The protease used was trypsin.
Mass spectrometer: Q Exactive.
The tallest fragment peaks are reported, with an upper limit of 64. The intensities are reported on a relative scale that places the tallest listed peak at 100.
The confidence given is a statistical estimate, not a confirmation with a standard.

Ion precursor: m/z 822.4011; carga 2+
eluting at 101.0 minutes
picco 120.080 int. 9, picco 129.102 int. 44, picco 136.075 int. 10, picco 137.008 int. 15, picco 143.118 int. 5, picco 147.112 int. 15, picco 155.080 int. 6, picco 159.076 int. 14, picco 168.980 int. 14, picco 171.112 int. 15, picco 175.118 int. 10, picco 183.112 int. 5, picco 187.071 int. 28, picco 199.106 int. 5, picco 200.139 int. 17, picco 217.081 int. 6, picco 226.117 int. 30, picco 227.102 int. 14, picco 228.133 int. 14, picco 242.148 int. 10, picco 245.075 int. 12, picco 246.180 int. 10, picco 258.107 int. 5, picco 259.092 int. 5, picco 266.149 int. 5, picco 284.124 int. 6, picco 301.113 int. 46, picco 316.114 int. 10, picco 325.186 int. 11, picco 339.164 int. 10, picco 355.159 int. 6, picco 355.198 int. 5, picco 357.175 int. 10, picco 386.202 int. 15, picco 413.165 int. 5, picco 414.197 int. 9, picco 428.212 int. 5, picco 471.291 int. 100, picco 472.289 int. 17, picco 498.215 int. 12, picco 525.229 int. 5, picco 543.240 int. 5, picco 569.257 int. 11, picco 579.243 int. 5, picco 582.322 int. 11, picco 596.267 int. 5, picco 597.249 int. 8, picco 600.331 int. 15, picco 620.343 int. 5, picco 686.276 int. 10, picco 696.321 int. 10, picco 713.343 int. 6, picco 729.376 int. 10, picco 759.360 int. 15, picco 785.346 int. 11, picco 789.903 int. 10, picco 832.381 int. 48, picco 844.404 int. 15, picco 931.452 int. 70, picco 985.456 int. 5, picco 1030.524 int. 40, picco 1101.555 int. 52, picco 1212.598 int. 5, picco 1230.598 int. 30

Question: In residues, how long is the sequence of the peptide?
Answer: 15 residues.

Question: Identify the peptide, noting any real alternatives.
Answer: GENLEAVVCEEPQVK
Estimated confidence: very strong, 99%

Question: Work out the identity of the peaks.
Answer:
y_1: 147.112
y_2: 246.180
y_4: 471.291
y_5: 600.331
y_6: 729.376
y_7: 832.381
y_8: 931.452
y_9: 1030.524
y_10: 1101.555
y_11: 1230.598
b_2: 187.071
b_3: 301.113
b_4: 414.197
b_5: 543.240
b_7: 713.343
y_1-H2O: 129.102
y_5-H2O: 582.322
y_11-H2O: 1212.598
b_5-H2O: 525.229
b_6-H2O: 596.267
b_6-NH3: 597.249
b_7-NH3: 696.321
a_2: 159.076
a_4: 386.202
AV-CO internal: 143.118
AV internal: 171.112
EP-CO internal: 199.106
NL-CO internal: 200.139
PQ internal: 226.117
EP internal: 227.102
NL internal: 228.133
EE internal: 259.092
PQV internal: 325.186
ENL-H2O internal: 339.164
EPQ internal: 355.159
ENL internal: 357.175
NLEA internal: 428.212

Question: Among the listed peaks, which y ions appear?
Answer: y1, y2, y4, y5, y6, y7, y8, y9, y10 and y11.

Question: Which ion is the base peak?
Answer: Peak m/z 471.291 -> y_4: the last 4 residues (PQVK), charge 1+.

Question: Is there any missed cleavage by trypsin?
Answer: There are none.

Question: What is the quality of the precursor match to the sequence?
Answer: theoretical_mz=822.4009; error=+0.2 ppm.